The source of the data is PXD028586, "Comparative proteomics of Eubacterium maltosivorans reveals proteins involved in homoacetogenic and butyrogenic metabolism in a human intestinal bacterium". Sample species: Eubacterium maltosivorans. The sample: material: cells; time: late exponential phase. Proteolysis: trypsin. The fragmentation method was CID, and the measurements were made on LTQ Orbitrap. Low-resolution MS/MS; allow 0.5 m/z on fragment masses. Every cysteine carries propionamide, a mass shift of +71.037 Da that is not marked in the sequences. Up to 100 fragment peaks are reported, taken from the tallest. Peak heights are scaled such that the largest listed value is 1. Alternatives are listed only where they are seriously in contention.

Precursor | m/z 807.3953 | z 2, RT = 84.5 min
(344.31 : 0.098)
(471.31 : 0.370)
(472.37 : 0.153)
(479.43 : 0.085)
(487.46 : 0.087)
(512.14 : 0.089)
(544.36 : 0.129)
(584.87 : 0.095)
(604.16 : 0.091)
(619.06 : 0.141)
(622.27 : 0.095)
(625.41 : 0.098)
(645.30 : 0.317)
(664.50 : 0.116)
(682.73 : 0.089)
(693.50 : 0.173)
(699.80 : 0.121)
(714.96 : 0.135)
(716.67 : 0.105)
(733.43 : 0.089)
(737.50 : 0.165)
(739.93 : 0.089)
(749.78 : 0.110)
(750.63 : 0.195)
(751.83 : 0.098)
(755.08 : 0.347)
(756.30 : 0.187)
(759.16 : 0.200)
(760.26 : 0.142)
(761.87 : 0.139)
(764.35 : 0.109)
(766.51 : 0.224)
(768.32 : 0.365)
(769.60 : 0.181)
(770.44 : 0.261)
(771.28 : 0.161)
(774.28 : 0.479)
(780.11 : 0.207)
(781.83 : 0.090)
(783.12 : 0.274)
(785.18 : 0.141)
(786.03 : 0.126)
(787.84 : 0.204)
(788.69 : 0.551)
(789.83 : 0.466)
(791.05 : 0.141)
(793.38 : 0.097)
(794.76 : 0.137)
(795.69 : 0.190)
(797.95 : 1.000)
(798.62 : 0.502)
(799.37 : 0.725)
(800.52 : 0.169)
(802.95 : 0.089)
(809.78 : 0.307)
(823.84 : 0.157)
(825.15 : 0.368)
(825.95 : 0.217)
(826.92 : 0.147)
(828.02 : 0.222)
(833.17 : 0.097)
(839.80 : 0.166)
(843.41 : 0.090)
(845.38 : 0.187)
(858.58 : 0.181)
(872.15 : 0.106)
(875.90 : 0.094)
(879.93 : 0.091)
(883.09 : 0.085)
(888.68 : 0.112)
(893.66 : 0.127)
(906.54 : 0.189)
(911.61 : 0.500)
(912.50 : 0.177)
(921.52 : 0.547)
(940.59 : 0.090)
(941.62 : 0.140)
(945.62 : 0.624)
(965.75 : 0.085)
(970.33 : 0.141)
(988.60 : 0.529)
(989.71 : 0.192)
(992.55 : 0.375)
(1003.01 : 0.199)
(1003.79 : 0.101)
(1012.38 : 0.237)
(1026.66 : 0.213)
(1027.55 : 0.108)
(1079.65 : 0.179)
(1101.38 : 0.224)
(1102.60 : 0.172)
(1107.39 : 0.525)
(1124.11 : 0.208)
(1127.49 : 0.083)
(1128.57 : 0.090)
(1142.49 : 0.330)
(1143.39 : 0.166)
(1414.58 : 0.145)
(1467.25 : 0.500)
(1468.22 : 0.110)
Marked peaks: [(797.95, "precursor-H2O^2+"), (921.52, "y8"), (1107.39, "y10"), (774.28, "y7"), (992.55, "y9"), (645.30, "y6"), (544.36, "y5"), (622.27, "b5"), (604.16, "b5-H2O"), (1127.49, "b10")]
Proposed sequence: LDDYDAFETGQVIK (confidence 99%)
Mods: none
Elemental formula: C72H108N16O26
Monoisotopic mass: 1612.7621 Da
Precursor mass error: +8.7 ppm
Intensity explained: 17%
Organism: Eubacterium maltosivorans